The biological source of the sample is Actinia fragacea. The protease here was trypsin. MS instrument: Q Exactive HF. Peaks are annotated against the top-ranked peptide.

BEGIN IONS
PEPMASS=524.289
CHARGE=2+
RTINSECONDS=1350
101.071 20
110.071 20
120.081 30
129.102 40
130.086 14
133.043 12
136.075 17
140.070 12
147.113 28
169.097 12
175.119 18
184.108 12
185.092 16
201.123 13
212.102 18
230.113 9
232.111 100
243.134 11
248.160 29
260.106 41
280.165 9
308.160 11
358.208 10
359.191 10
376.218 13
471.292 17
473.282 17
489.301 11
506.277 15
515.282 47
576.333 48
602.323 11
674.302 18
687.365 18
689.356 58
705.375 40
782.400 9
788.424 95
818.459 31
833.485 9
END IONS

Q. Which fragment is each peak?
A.
  576.333 y5
  515.282 precursor-H2O 2+
  705.375 y6
  129.102 y1-H2O
  818.459 y7
  248.160 y2
  147.113 y1
  101.071 a1
  212.102 b2-H2O
  687.365 y6-H2O
  471.292 y4-H2O
  130.086 y1-NH3
  376.218 y3
  489.301 y4
  359.191 y3-NH3
  358.208 y3-H2O
  230.113 b2
  782.400 b7-H2O

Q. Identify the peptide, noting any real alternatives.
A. QTLESLQTK
Est. probability: 99%
Other candidates: none

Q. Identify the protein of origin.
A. Ras GTPase-activating-like protein IQGAP1 isoform X1 (LOC116297454, A0A6P8IA18, Actinia tenebrosa), residues 1553 to 1561.

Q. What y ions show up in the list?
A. y1, y2, y3, y4, y5, y6 and y7.

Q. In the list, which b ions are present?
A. b2.

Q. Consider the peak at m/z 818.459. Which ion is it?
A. The peak at m/z 818.459 is the ion y7, which here means the last 7 residues (LESLQTK), charge 1+.